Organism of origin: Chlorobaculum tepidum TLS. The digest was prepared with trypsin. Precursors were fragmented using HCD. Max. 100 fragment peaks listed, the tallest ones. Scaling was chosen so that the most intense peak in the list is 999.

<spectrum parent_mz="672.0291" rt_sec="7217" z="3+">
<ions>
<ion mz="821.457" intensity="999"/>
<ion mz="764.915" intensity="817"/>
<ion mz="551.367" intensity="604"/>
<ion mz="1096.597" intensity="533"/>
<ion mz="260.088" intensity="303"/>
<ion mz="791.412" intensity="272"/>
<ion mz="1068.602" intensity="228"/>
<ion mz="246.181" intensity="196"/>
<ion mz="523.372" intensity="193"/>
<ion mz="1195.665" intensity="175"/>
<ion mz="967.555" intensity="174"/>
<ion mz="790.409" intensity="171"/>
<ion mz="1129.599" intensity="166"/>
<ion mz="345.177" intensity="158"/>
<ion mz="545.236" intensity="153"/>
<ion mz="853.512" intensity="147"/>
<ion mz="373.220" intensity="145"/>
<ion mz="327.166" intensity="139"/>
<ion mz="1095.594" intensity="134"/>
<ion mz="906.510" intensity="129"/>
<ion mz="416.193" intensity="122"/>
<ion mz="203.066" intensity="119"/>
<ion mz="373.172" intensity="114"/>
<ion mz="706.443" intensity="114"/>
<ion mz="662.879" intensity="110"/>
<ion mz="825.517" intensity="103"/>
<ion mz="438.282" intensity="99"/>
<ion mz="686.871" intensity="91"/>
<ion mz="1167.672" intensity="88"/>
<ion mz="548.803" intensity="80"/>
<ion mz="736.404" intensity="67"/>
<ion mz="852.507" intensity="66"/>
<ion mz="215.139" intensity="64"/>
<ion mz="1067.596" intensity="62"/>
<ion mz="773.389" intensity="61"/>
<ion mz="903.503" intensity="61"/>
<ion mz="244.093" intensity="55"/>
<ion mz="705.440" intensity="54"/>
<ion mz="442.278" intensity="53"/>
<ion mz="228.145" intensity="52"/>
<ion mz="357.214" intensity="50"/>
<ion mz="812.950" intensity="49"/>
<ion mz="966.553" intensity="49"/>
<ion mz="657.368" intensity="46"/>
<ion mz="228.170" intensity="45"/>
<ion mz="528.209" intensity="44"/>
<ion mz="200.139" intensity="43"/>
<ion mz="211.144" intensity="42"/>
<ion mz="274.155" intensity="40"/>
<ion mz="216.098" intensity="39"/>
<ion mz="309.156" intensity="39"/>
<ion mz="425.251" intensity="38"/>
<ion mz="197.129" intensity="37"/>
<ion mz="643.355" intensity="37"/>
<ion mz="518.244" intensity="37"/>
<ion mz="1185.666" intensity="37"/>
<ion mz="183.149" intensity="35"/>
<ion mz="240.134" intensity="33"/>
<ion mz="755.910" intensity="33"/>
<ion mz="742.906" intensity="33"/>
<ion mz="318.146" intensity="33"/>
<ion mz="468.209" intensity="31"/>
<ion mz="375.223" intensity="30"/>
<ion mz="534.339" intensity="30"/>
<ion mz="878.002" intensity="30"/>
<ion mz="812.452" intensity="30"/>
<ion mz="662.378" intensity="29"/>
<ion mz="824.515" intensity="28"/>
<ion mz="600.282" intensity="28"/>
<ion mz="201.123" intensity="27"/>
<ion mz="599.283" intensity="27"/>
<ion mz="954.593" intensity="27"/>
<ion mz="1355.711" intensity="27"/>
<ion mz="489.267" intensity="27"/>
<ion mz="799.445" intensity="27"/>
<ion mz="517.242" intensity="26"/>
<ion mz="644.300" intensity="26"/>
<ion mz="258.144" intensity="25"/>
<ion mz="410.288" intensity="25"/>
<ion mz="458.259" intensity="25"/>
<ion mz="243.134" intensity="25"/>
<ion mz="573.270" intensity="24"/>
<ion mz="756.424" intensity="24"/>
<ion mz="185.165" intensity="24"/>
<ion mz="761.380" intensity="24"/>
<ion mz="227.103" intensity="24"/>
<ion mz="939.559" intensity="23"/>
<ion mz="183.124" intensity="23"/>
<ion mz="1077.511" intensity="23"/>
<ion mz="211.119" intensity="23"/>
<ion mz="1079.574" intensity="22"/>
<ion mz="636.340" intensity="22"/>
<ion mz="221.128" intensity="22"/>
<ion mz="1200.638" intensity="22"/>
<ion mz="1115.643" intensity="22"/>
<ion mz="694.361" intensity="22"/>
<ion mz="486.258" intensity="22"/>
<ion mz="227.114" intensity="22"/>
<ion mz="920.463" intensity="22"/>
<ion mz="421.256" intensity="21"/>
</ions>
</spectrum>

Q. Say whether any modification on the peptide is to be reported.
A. No, none.

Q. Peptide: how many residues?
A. It contains 19 residues.

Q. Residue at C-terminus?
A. That is arginine (R).

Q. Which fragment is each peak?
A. 442.278 is y4, 657.368 is y6, 903.503 is y8, 1129.599 is y10, 643.355 is y11^2+, 686.871 is y12^2+, 736.404 is y13^2+, 764.915 is y14^2+, 821.457 is y15^2+, 878.002 is y16^2+, 906.510 is y17^2+, 203.066 is b2, 260.088 is b3, 373.172 is b4, 486.258 is b5, 425.251 is y4-NH3, 1355.711 is y12-NH3, 755.910 is y14-H2O^2+, 812.452 is y15-H2O^2+, 812.950 is y15-NH3^2+, 345.177 is a4, 458.259 is a5, 357.214 is IGVS internal

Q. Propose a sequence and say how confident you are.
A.
  SDGIIGVSRPEFVNTPAVR - 99%
Probable second peptide in the scan: RAPLIPGFNEVK, charge 2, m/z 670.89; its peaks: 228.145 is b2, 246.181 is y2, 375.223 is y3, 438.282 is b4, 489.267 is y4, 551.367 is b5, 705.440 is b7, 790.409 is y7, 852.507 is b8, 966.553 is b9, 1095.594 is b10